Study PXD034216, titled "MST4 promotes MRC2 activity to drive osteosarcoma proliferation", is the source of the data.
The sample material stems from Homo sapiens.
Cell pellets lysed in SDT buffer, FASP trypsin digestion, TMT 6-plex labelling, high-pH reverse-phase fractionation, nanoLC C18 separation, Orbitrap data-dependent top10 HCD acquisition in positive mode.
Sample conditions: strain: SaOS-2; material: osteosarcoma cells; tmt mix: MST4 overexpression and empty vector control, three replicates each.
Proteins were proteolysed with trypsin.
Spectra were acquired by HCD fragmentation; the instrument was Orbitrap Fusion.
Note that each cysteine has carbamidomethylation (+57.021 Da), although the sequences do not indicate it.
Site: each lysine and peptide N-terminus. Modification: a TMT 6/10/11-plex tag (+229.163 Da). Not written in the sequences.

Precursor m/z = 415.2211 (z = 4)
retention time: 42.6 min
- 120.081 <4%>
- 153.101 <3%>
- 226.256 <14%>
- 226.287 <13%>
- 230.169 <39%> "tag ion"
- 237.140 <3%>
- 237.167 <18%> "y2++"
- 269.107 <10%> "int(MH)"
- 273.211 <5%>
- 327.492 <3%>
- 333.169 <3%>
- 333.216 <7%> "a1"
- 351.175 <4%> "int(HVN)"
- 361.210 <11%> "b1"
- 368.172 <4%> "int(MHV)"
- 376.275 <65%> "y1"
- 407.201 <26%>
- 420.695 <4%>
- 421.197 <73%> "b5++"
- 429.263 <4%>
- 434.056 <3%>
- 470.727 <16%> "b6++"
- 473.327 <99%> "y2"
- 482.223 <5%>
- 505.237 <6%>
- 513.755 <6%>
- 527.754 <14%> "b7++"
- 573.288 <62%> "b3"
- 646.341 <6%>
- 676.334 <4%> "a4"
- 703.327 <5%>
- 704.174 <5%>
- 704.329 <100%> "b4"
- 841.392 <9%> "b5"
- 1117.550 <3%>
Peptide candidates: {"MPDMHVNMPK": 0.99}
Modified residues: only the fixed ones
Calculated monoisotopic mass: 1656.8556 Da
Cleavages seen: 8 of 9
Neutral mass: 1656.855 Da